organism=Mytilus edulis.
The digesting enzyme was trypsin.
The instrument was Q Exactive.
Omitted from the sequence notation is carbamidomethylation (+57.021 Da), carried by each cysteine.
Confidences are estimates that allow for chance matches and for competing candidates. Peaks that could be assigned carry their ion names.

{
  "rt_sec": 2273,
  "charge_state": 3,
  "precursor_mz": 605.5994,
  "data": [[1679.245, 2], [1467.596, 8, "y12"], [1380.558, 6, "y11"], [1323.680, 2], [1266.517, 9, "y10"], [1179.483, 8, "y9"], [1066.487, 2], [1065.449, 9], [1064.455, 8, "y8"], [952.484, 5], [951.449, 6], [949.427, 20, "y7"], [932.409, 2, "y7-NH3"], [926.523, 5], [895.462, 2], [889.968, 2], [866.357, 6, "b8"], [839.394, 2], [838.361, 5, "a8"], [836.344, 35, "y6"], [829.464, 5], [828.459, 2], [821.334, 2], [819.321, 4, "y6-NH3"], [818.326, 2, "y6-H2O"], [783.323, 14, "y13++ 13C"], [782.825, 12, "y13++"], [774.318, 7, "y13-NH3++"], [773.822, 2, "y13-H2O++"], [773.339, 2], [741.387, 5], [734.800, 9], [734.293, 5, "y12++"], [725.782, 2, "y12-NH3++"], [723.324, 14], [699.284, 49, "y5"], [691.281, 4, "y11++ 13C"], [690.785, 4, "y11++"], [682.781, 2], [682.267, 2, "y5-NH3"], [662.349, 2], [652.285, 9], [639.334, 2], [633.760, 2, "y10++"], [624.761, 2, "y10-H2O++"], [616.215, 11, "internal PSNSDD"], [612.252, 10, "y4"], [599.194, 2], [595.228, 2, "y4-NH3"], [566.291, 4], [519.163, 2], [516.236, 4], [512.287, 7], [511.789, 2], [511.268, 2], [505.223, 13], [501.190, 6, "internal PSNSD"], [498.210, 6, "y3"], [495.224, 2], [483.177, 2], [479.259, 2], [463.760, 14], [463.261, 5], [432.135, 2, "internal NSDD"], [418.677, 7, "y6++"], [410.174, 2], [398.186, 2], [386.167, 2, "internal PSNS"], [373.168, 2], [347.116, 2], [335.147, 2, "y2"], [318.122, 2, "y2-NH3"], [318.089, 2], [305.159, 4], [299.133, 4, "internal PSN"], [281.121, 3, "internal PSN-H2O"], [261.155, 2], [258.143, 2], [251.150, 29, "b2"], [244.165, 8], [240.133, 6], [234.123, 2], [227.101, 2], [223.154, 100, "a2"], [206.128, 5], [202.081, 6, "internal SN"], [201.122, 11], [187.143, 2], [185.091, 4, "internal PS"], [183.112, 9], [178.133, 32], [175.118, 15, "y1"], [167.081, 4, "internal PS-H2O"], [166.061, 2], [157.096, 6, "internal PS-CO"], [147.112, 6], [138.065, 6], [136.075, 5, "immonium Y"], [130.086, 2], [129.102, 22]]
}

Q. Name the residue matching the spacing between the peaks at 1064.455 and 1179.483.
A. The interval measures 115.028 and matches aspartate (D), residue mass 115.027.

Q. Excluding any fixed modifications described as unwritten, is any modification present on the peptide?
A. Modifications to report: none.

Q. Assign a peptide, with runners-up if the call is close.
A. HIPSNSDDLHSNYCR 0.99

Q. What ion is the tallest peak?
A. The identity of the m/z 223.154 peak is a2: the first 2 residues (HI), charge 1+, minus CO.

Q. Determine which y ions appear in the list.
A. y1, y2, y3, y4, y5, y6, y7, y8, y9, y10, y11, y12 and y13.

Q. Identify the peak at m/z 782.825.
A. Identity of m/z 782.825: y13++ - the last 13 residues (PSNSDDLHSNYCR), charge 2+.